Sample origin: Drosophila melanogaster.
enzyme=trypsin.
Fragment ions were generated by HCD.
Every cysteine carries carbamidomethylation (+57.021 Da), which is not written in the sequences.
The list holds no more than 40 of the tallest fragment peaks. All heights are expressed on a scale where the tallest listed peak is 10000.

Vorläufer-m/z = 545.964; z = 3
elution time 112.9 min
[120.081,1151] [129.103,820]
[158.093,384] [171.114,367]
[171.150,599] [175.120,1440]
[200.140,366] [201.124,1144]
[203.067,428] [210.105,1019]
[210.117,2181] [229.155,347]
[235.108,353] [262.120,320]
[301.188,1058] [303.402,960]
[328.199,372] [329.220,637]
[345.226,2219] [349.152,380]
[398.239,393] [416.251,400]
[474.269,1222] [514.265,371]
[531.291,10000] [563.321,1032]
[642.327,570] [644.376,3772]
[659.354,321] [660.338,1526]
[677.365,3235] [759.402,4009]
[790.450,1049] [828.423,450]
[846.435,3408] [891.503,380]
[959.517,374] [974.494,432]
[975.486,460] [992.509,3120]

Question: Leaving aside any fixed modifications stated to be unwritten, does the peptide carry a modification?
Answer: No, there is none to report.

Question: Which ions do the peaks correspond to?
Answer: 120.081 = immonium F, 158.093 = y1-NH3+, 171.114 = int. IG, 175.120 = y1+, 201.124 = int. TV, 203.067 = int. SD, 235.108 = int. SF, 262.120 = int. FN, 328.199 = y3-NH3+, 329.220 = b3+, 345.226 = y3+, 349.152 = int. SFN, 398.239 = b4-H2O+, 416.251 = b4+, 474.269 = y4+, 514.265 = y5-NH3+, 531.291 = y5+, 563.321 = b5+, 644.376 = y6+, 659.354 = b6-H2O+, 660.338 = b6-NH3+, 677.365 = b6+, 759.402 = y7+, 790.450 = b7+, 828.423 = y8-H2O+, 846.435 = y8+, 959.517 = y9+, 974.494 = b9-H2O+, 975.486 = b9-NH3+, 992.509 = b9+

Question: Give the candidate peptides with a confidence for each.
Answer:
- KTVSFNLSDIGEGIR, confident

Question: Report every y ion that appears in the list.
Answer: y1, y3, y4, y5, y6, y7, y8 and y9.

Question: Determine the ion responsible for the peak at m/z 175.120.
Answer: The annotation at m/z 175.120 is y1+, which stands for the last residue (R), charge 1+.